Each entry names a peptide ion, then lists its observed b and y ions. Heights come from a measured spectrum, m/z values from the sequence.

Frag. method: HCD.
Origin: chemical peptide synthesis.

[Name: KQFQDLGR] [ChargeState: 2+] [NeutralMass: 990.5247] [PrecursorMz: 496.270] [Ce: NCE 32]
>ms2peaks
735.378 : 999 y6
863.437 : 539 y7
345.224 : 340 y3
588.310 : 200 y5
460.251 : 120 y4
232.140 : 60 y2
257.161 : 60 b2
647.315 : 60 b5
175.119 : 50 y1
404.229 : 30 b3
368.193 : 10 y6²⁺
432.222 : 10 y7²⁺
END

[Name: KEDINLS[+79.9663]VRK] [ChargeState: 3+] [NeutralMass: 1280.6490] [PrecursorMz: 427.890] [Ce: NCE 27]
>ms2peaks
486.256 : 999 b4
373.172 : 765 b3
600.299 : 571 b5
402.282 : 285 y3
303.214 : 221 y2
569.281 : 221 y4
147.113 : 208 y1
201.645 : 156 y3²⁺
258.145 : 156 b2
300.653 : 65 b5²⁺
285.144 : 39 y4²⁺
577.284 : 39 y9²⁺
909.492 : 39 y7
END

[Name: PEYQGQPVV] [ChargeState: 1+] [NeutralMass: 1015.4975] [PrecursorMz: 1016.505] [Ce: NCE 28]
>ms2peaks
703.305 : 999 b6
518.225 : 380 b4
390.166 : 240 b3
227.103 : 220 b2
575.246 : 190 b5
899.426 : 190 b8
314.207 : 170 y3
800.357 : 90 b7
790.409 : 50 y7
442.266 : 40 y4
627.346 : 30 y6
217.155 : 20 y2
499.287 : 10 y5
END

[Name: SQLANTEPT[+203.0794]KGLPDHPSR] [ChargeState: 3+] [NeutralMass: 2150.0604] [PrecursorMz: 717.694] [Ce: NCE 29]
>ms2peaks
216.098 : 999 b2
496.263 : 549 y4
708.342 : 380 y6
329.182 : 300 b3
968.492 : 290 y16²⁺
911.950 : 270 y15²⁺
359.204 : 140 y3
876.432 : 140 y14²⁺
878.448 : 140 y8
354.675 : 110 y6²⁺
400.219 : 90 b4
704.365 : 70 y11²⁺
615.310 : 40 b6
744.352 : 30 b7
821.426 : 30 y7
END

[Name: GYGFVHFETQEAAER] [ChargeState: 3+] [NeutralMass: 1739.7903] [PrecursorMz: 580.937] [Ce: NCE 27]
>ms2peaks
760.860 : 999 y13²⁺
609.281 : 230 y10²⁺
575.278 : 220 y5
446.236 : 160 y4
221.092 : 120 b2
1080.496 : 110 y9
658.815 : 90 y11²⁺
375.199 : 80 y3
933.427 : 80 y8
703.337 : 60 y6
732.349 : 60 y12²⁺
804.385 : 60 y7
278.114 : 50 b3
937.420 : 40 b8
175.119 : 30 y1
1038.468 : 30 b9
1217.555 : 30 y10
304.162 : 20 y2
402.696 : 10 y7²⁺
519.738 : 10 b9²⁺
583.767 : 10 b10²⁺
808.378 : 10 b7
1166.526 : 10 b10
END

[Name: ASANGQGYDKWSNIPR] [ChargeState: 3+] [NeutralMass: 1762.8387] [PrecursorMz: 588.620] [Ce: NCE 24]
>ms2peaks
803.392 : 999 y14²⁺
767.873 : 789 y13²⁺
710.852 : 619 y12²⁺
618.312 : 440 y10²⁺
846.908 : 320 y15²⁺
159.076 : 280 b2
586.331 : 190 y5
795.371 : 170 b15²⁺
499.299 : 110 y4
682.341 : 110 y11²⁺
772.410 : 90 y6
272.172 : 80 y2
344.156 : 80 b4
589.801 : 80 y9²⁺
450.756 : 60 y7²⁺
508.270 : 50 y8²⁺
385.256 : 30 y3
386.709 : 30 y6²⁺
230.114 : 20 b3
401.178 : 20 b5
633.281 : 20 b12²⁺
992.443 : 20 b10
529.237 : 10 b6
864.348 : 10 b9
900.505 : 10 y7
END

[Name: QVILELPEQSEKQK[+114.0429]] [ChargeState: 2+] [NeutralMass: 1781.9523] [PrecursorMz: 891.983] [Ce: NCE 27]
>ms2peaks
1087.538 : 999 y8
228.134 : 250 b2
1200.622 : 250 y9
583.345 : 240 b5
341.218 : 230 b3
1329.664 : 160 y10
1442.749 : 140 y11
696.429 : 90 b6
454.302 : 80 b4
544.273 : 70 y8²⁺
733.384 : 70 y5
1555.833 : 70 y12
517.309 : 60 y3
600.815 : 50 y9²⁺
861.442 : 50 y6
646.352 : 30 y4
778.420 : 30 y12²⁺
990.485 : 30 y7
721.878 : 20 y11²⁺
END

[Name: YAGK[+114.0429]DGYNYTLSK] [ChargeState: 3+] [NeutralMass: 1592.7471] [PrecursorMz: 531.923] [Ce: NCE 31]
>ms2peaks
725.383 : 999 y6
234.145 : 859 y2
1060.495 : 819 y9
448.277 : 779 y4
611.340 : 709 y5
235.108 : 569 b2
680.331 : 470 y11²⁺
945.468 : 420 y8
347.229 : 400 y3
715.849 : 400 y12²⁺
651.820 : 330 y10²⁺
147.113 : 320 y1
888.446 : 160 y7
649.294 : 140 b5
706.315 : 140 b6
869.379 : 140 b7
983.422 : 120 b8
534.267 : 80 b4
292.129 : 60 b3
306.174 : 30 y5²⁺
END

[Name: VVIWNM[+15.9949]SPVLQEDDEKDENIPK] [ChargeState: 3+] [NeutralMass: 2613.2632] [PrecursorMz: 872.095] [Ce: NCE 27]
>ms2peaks
199.144 : 999 b2
1058.989 : 879 y18²⁺
244.166 : 669 y2
1152.028 : 609 y19²⁺
928.450 : 519 y16²⁺
884.934 : 470 y15²⁺
312.228 : 390 b3
1001.967 : 350 y17²⁺
1208.570 : 220 y20²⁺
786.873 : 140 y13²⁺
498.307 : 100 b4
600.335 : 80 y5
730.331 : 80 y12²⁺
1331.596 : 70 y11
715.362 : 60 y6
972.500 : 60 y8
471.293 : 50 y4
612.350 : 50 b5
666.302 : 50 y11²⁺
1087.527 : 50 y9
1202.554 : 50 y10
1459.655 : 50 y12
357.250 : 40 y3
601.780 : 40 y10²⁺
759.386 : 40 b6
843.457 : 40 y7
1572.739 : 40 y13
147.113 : 30 y1
486.753 : 30 y8²⁺
544.267 : 30 y9²⁺
836.407 : 30 y14²⁺
846.418 : 30 b7
1768.860 : 30 y15
422.232 : 20 y7²⁺
1155.623 : 20 b10
1007.975 : 10 b17²⁺
1186.060 : 10 b20²⁺
1258.105 : 10 y21²⁺
1855.892 : 10 y16
END

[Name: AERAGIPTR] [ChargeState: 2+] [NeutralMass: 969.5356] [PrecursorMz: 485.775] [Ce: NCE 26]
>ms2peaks
485.247 : 999 b5
385.735 : 290 y7²⁺
175.119 : 190 y1
598.331 : 190 b6
796.431 : 180 b8
614.362 : 120 y6
373.219 : 110 y3
357.188 : 100 b3
543.325 : 60 y5
201.087 : 20 b2
348.195 : 20 b7²⁺
428.225 : 20 b4
END

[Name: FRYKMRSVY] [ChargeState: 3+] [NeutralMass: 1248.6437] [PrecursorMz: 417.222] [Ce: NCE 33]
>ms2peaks
182.081 : 999 y1
485.258 : 879 b7²⁺
655.323 : 420 y5
304.177 : 290 b2
441.742 : 240 b6²⁺
534.792 : 230 b8²⁺
524.283 : 170 y4
595.335 : 130 b4
467.240 : 120 b3
551.795 : 70 y8²⁺
298.171 : 30 b4²⁺
783.418 : 30 y6
281.150 : 20 y2
363.691 : 20 b5²⁺
END

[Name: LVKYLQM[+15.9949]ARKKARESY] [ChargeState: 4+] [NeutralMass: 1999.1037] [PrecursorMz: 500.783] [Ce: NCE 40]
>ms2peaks
748.904 : 999 y12²⁺
830.435 : 928 y13²⁺
692.362 : 535 y11²⁺
554.815 : 428 y9²⁺
596.658 : 357 y14³⁺
628.332 : 357 y10²⁺
625.294 : 250 y5
182.081 : 214 y1
213.160 : 214 b2
504.318 : 178 b4
881.484 : 178 y7
753.389 : 143 y6
519.296 : 107 y8²⁺
269.113 : 71 y2
499.605 : 71 y12³⁺
553.959 : 71 y13³⁺
894.483 : 71 y14²⁺
629.680 : 36 y15³⁺
END

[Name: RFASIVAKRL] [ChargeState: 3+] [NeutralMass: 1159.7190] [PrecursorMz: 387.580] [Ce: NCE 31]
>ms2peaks
487.335 : 999 y4
462.246 : 859 b4
575.330 : 599 b5
586.404 : 579 y5
416.298 : 250 y3
375.214 : 150 b3
288.203 : 70 y2
293.705 : 70 y5²⁺
674.398 : 60 b6
244.171 : 50 y4²⁺
304.177 : 40 b2
699.488 : 20 y6
END